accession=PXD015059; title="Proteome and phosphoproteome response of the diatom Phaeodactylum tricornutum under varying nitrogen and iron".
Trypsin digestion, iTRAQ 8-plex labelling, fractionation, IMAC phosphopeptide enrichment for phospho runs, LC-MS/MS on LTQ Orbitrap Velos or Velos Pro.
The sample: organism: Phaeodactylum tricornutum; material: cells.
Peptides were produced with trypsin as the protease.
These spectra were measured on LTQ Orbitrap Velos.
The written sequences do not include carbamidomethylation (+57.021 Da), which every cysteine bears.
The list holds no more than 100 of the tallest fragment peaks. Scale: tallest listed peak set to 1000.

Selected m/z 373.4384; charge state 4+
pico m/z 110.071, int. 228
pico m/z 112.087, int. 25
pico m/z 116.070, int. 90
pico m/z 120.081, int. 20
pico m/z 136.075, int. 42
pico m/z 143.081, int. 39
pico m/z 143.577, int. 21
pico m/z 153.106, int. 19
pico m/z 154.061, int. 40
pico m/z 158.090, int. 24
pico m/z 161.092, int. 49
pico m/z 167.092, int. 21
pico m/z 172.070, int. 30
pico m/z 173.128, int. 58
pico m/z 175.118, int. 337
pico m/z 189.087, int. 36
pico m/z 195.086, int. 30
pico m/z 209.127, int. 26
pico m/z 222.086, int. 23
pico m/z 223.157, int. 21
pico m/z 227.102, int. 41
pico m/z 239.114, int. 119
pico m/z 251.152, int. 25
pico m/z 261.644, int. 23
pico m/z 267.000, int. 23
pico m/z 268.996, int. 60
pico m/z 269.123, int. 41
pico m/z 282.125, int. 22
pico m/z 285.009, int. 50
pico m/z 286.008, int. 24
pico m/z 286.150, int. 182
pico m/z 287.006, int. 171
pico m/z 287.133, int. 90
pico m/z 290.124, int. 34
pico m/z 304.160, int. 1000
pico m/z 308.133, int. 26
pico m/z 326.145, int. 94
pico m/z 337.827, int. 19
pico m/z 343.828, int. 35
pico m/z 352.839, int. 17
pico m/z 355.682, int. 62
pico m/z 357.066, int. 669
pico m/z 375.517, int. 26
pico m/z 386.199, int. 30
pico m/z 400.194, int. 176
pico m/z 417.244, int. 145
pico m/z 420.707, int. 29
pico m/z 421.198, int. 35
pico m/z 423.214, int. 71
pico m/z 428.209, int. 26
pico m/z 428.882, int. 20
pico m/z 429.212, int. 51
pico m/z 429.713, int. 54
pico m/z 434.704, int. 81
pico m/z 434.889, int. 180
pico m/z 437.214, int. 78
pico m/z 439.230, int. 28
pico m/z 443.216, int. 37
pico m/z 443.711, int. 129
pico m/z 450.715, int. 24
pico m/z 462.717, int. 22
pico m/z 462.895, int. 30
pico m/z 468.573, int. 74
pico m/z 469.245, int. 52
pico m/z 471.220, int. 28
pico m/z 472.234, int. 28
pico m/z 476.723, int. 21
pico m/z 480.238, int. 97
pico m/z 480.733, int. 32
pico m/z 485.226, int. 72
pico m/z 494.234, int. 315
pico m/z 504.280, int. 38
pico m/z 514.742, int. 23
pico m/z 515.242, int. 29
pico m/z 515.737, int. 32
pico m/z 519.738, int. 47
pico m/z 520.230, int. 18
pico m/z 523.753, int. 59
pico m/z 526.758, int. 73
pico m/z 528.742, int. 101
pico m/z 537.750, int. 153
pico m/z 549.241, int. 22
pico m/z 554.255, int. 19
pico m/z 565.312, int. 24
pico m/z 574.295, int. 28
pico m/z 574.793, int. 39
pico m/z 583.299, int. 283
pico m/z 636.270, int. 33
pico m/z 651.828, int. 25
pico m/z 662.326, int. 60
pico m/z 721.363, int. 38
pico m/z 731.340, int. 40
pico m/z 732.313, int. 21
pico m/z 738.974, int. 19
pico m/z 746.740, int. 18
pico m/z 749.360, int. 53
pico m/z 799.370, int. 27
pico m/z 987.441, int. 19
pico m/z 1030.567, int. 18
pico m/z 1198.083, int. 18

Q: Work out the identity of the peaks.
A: y1 at 175.118 | y2 at 304.160 | y3 at 417.244 | y3^2 at 209.127 | y4 at 504.280 | y7^2 at 469.245 | y8^2 at 526.758 | y9^2 at 583.299 | y10^2 at 651.828 | y10^3 at 434.889 | y11^3 at 468.573 | b2 at 189.087 | b3 at 326.145 | b4 at 439.230 | b5 at 554.255 | b6^2 at 355.682 | b7^2 at 437.214 | b8^2 at 494.234 | b9^2 at 537.750 | y1-NH3 at 158.090 | y2-H2O at 286.150 | y2-NH3 at 287.133 | y2-H2O^2 at 143.577 | y9-H2O^2 at 574.295 | y9-NH3^2 at 574.793 | b3-H2O at 308.133 | b7-H2O^2 at 428.209 | b8-H2O^2 at 485.226 | b9-H2O^2 at 528.742 | a2 at 161.092 | int(HL-CO) at 223.157 | int(TH) at 239.114 | int(HL) at 251.152 | int(DRYN) at 549.241 | imm. H at 110.071 | imm. R-NH3 at 112.087 | imm. Y at 136.075

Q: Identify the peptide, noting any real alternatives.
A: STHLDRYNSIER 99%

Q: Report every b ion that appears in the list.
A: b2, b3, b4, b5, b6, b7, b8 and b9.

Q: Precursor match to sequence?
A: The calculated m/z is 373.4391, so the error is -1.9 ppm.

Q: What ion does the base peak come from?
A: m/z 304.160 corresponds to y2, i.e. the last 2 residues (ER), charge 1+.